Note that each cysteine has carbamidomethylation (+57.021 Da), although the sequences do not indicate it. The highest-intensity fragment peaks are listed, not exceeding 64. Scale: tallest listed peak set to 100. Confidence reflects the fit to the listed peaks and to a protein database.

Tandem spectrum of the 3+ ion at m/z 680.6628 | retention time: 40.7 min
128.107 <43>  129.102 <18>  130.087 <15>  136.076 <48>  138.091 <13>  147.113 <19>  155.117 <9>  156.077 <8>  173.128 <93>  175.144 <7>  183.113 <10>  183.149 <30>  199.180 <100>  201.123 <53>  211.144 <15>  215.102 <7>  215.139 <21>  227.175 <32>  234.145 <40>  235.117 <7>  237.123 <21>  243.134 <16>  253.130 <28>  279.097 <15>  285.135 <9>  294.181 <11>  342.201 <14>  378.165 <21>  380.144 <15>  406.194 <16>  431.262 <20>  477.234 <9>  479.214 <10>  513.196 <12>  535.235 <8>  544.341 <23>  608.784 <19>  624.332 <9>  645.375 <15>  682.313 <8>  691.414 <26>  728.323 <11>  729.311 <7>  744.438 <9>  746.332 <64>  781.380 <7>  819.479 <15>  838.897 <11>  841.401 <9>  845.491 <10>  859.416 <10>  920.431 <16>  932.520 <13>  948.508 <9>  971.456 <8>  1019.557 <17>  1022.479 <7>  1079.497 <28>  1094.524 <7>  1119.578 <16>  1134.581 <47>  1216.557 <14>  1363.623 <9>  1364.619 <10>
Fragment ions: y1 +K at 147.113, y2 +S at 234.145, y4 +GD at 406.194, y5 +E at 535.235, y7 +PN at 746.332, y8 +L at 859.416, y9 +Y at 1022.479, y10 +G at 1079.497, y11 +H at 1216.557, y11++ at 608.784, y12 +F at 1363.623, y12++ at 682.313, y14++ +VV at 781.380, y15++ +D at 838.897, y16++ +Y at 920.431, b2 +VT at 201.123, b4 +YD at 479.214, y1-H2O at 129.102, y1-NH3 at 130.087, y7-H2O at 728.323, y7-NH3 at 729.311, y8-H2O at 841.401, b2-H2O at 183.113, a2 at 173.128, int LP-CO at 183.149, int LP at 211.144, int DV at 215.102, int YD at 279.097, int FH at 285.135, int YDV at 378.165, int TYD at 380.144, int YDVV at 477.234, int PNEGD at 513.196, immonium Y at 136.076, y12 iso1 at 1364.619
Rank 1: VTYDVVFHGYLPNEGDSK
Estimated confidence: 0.99
Precursor error: +1.4 ppm | Explained intensity: 55% | Cleavages seen: 13 of 17 | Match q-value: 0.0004 | Neutral mass: 2038.967 Da | Residues whose order the peaks leave open: V1-T2, P12-N13, G15-D16
Another precursor seems to contribute: LLDSSTVTHLFK (2+), giving b2 at 227.175, y2 at 294.181, b3 at 342.201, y5 at 645.375, y6 at 744.438, y7 at 845.491, y8 at 932.520, y9 at 1019.557, y10 at 1134.581

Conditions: Enzymatic digestion was performed using trypsin. Instrument: Q Exactive HF, HCD.